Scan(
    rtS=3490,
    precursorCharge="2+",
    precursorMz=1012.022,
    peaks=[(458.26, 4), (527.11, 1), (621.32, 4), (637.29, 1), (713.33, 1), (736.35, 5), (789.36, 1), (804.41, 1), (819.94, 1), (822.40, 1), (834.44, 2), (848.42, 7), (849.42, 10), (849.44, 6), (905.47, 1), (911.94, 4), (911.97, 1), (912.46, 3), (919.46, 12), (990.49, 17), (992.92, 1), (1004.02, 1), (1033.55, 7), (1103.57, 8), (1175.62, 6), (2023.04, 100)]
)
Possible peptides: {"VTKEYDLAIAAPSTTESAR": "firm"}
PTMs: none
Elemental formula: C87H143N23O32
Calculated monoisotopic mass: 2022.0269 Da
Matched intensity: 86%
Backbone bonds with an ion: 9 of 18
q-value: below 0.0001
Protein's organism: Schizosaccharomyces pombe
Measured neutral mass: 2022.029 Da
Fragment matches:
  458.26 b_4
  621.32 b_5
  736.35 b_6
  848.42 y_8
  849.44 b_7
  911.97 y_17(2+)
  919.46 y_9
  990.49 y_10
  1033.55 b_9
  1103.57 y_11
  1175.62 b_11
  2023.04 precursor

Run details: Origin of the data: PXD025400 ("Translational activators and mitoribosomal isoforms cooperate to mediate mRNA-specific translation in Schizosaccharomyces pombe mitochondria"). Taxon: Schizosaccharomyces pombe 927. Proteins were subjected to digestion with trypsin. Measurements were performed with timsTOF Pro as the instrument.